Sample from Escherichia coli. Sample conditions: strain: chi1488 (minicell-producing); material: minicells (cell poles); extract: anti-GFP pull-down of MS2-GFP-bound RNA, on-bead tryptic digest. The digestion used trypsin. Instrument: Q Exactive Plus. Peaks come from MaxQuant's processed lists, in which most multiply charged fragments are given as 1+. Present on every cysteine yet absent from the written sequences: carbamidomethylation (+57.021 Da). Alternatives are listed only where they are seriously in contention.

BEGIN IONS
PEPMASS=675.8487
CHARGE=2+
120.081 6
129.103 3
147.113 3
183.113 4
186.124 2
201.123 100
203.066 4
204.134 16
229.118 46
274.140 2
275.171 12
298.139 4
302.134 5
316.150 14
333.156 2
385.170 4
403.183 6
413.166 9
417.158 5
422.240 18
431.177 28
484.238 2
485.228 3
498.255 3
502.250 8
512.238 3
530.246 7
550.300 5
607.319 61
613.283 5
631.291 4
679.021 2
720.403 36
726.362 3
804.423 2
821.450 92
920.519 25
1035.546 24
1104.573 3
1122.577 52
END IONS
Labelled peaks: 147.113 (y1) | 204.134 (y2) | 275.171 (y3) | 422.240 (y4) | 550.300 (y5) | 607.319 (y6) | 720.403 (y7) | 821.450 (y8) | 920.519 (y9) | 1035.546 (y10) | 1122.577 (y11) | 229.118 (b2) | 316.150 (b3) | 431.177 (b4) | 530.246 (b5) | 631.291 (b6) | 129.103 (y1-H2O) | 186.124 (y2-H2O) | 804.423 (y8-NH3) | 1104.573 (y11-H2O) | 298.139 (b3-H2O) | 413.166 (b4-H2O) | 512.238 (b5-H2O) | 613.283 (b6-H2O) | 726.362 (b7-H2O) | 201.123 (a2) | 403.183 (a4) | 502.250 (a5) | 203.066 (internal SD) | 302.134 (internal SDV) | 333.156 (internal GQF) | 120.081 (Imm-F)
Rank 1: DLSDVTLGQFAGK
Estimated probability: 99%
Molecular formula: C59H95N15O21 | Calculated mass: 1349.6827 Da | Precursor mass error: +0.1 ppm | Cleavages seen: 11 of 12 | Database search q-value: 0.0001 | Protein: Thiol peroxidase (tpx, P0A864) | Protein's organism: Escherichia coli | Stretches of unproven order: D1-L2